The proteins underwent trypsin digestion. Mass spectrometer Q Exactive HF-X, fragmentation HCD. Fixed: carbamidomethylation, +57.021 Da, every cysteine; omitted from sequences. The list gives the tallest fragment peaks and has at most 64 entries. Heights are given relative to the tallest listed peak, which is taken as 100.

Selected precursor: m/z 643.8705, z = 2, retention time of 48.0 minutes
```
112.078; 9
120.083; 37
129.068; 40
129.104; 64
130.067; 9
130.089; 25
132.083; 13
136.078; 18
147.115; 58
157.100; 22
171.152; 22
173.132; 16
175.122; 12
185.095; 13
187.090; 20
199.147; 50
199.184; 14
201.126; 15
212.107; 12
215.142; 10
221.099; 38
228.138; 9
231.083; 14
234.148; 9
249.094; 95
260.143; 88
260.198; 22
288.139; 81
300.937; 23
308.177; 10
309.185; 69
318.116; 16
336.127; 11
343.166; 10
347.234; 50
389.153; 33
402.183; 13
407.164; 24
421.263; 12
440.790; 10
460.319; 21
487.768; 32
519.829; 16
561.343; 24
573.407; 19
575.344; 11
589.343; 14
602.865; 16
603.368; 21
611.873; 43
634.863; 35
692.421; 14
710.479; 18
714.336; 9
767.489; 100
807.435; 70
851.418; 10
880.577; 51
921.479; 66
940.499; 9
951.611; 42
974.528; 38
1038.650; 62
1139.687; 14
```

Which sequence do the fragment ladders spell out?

Precursor neutral mass is 1285.726 Da (m/z 643.8705, charge state 2+).

y ions read from the C-terminal end; the starting point is water plus a proton (19.018):
y1 147.115: +128.097 = K
y2 260.198: +113.083 = L/I
y3 347.234: +87.036 = S
y4 460.319: +113.085 = L/I
y5 573.407: +113.088 = L/I
y6 710.479: +137.072 = H
y7 767.489: +57.010 = G
y8 880.577: +113.088 = L/I
y9 951.611: +71.034 = A
y10 1038.650: +87.039 = S
y11 1139.687: +101.037 = T
The whole peptide (MH+) lies 147.05 above the last y ion, matching M(+15.99)

b series, reading in from the N-terminus, initial value a proton (1.007):
b2 249.094: +248.087 = a gap that could be M(+15.99) + T
b3 336.127: +87.033 = S
b4 407.164: +71.037 = A
b ion 714.336: +307.172 = an unassigned stretch
b ion 940.499: +226.163 = perhaps L/I + L/I
Gap from the last b ion to MH+ - H2O: 328.22 = an unassigned stretch

Spectrum assigned to M(ox)TSAIGHLLSIK (calc. 1285.706 Da). The masses do not tell L from I, so that choice is not read from the ladders.

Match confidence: high
Explained peaks: 129.10 -> y1-H2O; 130.09 -> y1-NH3; 147.12 -> y1; 173.13 -> int. LS-CO; 185.10 -> b2-CH4SO; 201.13 -> int. LS; 221.10 -> a2; 231.08 -> b2-H2O; 249.09 -> b2; 260.20 -> y2; 308.18 -> int. IGH; 318.12 -> b3-H2O; 336.13 -> b3; 343.17 -> b4-CH4SO; 347.23 -> y3; 389.15 -> b4-H2O; 407.16 -> b4; 421.26 -> int. IGHL; 440.79 -> y8^2; 460.32 -> y4; 519.83 -> y10^2; 561.34 -> y11-H2O^2; 573.41 -> y5; 611.87 -> p-CH4SO^2; 634.86 -> p-H2O^2; 710.48 -> y6; 714.34 -> b7; 767.49 -> y7; 880.58 -> y8; 940.50 -> b9; 951.61 -> y9; 1038.65 -> y10; 1139.69 -> y11